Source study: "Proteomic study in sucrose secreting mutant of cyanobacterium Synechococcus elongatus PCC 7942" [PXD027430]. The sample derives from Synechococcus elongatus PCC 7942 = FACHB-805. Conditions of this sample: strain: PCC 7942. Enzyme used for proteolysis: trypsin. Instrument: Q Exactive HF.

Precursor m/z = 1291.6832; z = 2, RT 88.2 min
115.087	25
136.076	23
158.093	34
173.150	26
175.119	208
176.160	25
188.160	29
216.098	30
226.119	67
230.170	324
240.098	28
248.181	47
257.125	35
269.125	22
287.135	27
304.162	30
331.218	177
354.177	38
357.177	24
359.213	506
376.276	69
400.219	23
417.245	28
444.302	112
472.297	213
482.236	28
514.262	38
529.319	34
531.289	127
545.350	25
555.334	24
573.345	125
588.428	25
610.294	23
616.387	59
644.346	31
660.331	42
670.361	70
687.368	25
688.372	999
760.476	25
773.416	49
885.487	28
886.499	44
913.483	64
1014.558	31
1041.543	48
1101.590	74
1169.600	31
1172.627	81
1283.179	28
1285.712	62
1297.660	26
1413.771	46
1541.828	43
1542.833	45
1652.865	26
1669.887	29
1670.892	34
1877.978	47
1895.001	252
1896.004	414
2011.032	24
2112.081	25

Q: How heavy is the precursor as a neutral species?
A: By the relation M = (m/z − 1.00728) × 2, M is 2581.352 Da.

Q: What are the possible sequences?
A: [TMT6plex]-EITDPQQQQLASQLLENLER
Posterior probability: 99%

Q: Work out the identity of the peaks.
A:
158.093	y1-NH3
175.119	y1
216.098	SQ internal
226.119	PQ internal
230.170	cleaved tag
257.125	QQ internal
287.135	y2-NH3
304.162	y2
331.218	a1
354.177	PQQ internal
357.177	LEN internal
359.213	b1
400.219	y3-NH3
417.245	y3
444.302	a2
472.297	b2
482.236	PQQQ internal
514.262	y4-NH3
531.289	y4
545.350	a3
555.334	b3-H2O
573.345	b3
610.294	PQQQQ internal
660.331	y5
670.361	b4-H2O
688.372	b4
773.416	y6
885.487	a6
886.499	y7
913.483	b6
1014.558	y8
1041.543	b7
1101.590	y9
1169.600	b8
1172.627	y10
1283.179	p-NH3(2+)
1285.712	y11
1297.660	b9
1413.771	y12
1541.828	y13
1542.833	y13 13C
1652.865	y14-NH3
1669.887	y14
1670.892	y14 13C
1877.978	y16-NH3
1895.001	y16
1896.004	y16 13C

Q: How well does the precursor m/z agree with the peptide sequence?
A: Using the theoretical m/z of 1291.6848, one obtains an error of -1.2 ppm.

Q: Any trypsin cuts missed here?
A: No, none.

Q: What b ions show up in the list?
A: b1, b2, b3, b4, b6, b7, b8 and b9.